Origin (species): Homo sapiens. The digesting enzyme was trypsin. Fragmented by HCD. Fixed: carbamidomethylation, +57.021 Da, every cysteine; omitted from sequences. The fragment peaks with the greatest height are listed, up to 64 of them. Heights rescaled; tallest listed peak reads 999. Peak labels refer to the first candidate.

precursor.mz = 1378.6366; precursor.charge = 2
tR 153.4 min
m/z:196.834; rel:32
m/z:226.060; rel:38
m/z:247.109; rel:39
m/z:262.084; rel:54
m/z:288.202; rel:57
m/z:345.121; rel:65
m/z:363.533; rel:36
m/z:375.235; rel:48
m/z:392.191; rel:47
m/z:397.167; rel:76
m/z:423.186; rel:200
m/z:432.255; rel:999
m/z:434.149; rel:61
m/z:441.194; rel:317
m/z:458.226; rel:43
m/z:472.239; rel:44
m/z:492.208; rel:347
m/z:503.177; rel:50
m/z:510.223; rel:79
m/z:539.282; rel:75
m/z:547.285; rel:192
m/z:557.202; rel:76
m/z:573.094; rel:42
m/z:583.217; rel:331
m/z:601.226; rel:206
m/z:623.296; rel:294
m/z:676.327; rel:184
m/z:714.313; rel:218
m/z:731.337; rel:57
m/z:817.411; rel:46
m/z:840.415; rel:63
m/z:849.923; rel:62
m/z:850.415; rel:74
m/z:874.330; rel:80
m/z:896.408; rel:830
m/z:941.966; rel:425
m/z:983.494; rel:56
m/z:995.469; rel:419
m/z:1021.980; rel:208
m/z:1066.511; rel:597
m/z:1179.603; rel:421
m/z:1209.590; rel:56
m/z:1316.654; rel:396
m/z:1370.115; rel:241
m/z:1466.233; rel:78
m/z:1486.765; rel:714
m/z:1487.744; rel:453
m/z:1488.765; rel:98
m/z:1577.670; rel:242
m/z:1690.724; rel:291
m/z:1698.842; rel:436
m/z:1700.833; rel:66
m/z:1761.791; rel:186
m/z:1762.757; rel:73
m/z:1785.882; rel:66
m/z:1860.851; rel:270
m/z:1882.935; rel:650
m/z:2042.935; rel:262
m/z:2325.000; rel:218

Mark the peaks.
288.20 (y2 +IR), 375.24 (y3 +S), 432.26 (y4 +G), 547.29 (y5 +D), 676.33 (y6 +E), 896.41 (y8 +GY), 995.47 (y9 +V), 1066.51 (y10 +A), 1179.60 (y11 +L), 1316.65 (y12 +H), 1486.77 (y14 +GL), 1698.84 (y16 +PD), 849.92 (y16++), 1785.88 (y17 +S), 1882.94 (y18 +P), 941.97 (y18++), 2042.94 (y19 +C), 1021.98 (y19++), 441.19 (b4), 601.23 (b5 +C), 714.31 (b6 +L), 874.33 (b7 +C), 1577.67 (b14), 1690.72 (b15 +L), 1761.79 (b16 +A), 1860.85 (b17 +V), 2325.00 (b21), 423.19 (b4-H2O), 583.22 (b5-H2O), 1370.12 (parent-NH3++), 262.08 (int. TC), 345.12 (int. CPS), 434.15 (int. CLC)

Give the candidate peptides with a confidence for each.
(pyro)-QEVTCLCPSPDGLHLAVGYEDGSIR
Confidence: 99%

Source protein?
WD repeat-containing protein 3 (WDR3, Q9UNX4), residues 66 to 90.

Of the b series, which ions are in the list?
b4, b5, b6, b7, b14, b15, b16, b17 and b21.

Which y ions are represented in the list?
y2, y3, y4, y5, y6, y8, y9, y10, y11, y12, y14, y16, y17, y18 and y19.

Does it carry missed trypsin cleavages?
Zero missed sites.